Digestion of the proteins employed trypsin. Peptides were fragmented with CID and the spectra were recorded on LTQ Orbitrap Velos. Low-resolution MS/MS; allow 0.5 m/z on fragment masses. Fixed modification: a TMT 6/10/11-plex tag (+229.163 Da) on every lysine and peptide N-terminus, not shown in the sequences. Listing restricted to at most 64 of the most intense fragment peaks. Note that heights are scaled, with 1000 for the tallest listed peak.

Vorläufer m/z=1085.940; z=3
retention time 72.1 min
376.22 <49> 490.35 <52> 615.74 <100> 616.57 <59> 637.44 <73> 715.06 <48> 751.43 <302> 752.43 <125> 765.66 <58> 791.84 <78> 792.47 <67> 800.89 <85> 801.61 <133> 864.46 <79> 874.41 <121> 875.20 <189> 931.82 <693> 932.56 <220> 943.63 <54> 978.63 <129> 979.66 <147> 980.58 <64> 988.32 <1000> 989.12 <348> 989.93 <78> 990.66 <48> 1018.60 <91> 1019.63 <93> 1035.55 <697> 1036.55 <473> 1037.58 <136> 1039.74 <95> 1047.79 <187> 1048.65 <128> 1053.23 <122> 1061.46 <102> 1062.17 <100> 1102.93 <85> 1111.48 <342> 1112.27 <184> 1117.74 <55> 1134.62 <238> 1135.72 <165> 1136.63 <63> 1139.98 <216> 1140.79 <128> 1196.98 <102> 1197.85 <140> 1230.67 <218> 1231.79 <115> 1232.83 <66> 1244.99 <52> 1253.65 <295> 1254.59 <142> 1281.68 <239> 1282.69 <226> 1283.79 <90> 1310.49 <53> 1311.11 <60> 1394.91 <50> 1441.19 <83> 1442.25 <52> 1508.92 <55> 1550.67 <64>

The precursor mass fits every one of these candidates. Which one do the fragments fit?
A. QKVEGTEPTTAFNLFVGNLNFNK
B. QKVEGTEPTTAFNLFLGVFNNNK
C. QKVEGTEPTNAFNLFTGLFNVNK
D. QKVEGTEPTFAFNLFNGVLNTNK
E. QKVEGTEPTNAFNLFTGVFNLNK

Result: A, QKVEGTEPTTAFNLFVGNLNFNK.

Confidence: 99%
Assignments: y1 at 376.22, y2 at 490.35, b7 2+ at 615.74, y3 at 637.44, b9 2+ at 715.06, y4 at 751.43, y4 isotope at 752.43, b10 2+ at 765.66, b11-H2O 2+ at 791.84, b11 2+ at 800.89, y5 at 864.46, b12 2+ at 874.41, b13 2+ at 931.82, b4 at 943.63, y6 at 978.63, b14 2+ at 988.32, y7-NH3 at 1018.60, y7 at 1035.55, y7 isotope at 1036.55, b15 2+ at 1061.46, b16 2+ at 1111.48, y8 at 1134.62, y8 isotope at 1135.72, b17 2+ at 1139.98, b18 2+ at 1196.98, b7 at 1230.67, b7 isotope at 1231.79, b19 2+ at 1253.65, y9 at 1281.68, y9 isotope at 1282.69, y10 at 1394.91, y11 at 1508.92